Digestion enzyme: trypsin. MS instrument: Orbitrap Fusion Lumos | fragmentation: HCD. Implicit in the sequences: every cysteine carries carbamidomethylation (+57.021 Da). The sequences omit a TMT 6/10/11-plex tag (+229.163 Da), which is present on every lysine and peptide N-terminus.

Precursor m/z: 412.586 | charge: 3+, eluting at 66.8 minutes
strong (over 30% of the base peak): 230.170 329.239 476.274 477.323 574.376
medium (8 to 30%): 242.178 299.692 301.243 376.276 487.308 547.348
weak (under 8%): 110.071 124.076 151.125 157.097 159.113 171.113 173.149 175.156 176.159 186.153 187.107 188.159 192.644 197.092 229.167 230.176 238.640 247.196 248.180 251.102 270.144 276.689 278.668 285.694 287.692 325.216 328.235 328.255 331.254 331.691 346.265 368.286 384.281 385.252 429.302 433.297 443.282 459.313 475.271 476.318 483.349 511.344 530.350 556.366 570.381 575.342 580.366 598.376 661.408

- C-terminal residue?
  The residue is lysine (K).

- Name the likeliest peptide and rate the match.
  VM[Oxidation]VSPTK - almost certain, 99%

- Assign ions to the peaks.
  376.276 y1 +K, 477.323 y2 +T, 574.376 y3 +P, 287.692 y3²⁺, 661.408 y4 +S, 329.239 b1 +V, 476.274 b2 +M[Oxidation], 575.342 b3 +V, 459.313 y2-H2O, 556.366 y3-H2O, 511.344 b3-CH4SO, 598.376 b4-CH4SO, 301.243 a1, 547.348 a3, 159.113 int VS-CO, 187.107 int VS, 230.170 intact tag

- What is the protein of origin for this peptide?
  Nucleolin (A0A480E602), residues 64 to 70 (not unique: other genes encoding it, 4).

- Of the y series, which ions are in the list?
  y1, y2, y3 and y4.

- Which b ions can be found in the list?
  b1, b2 and b3.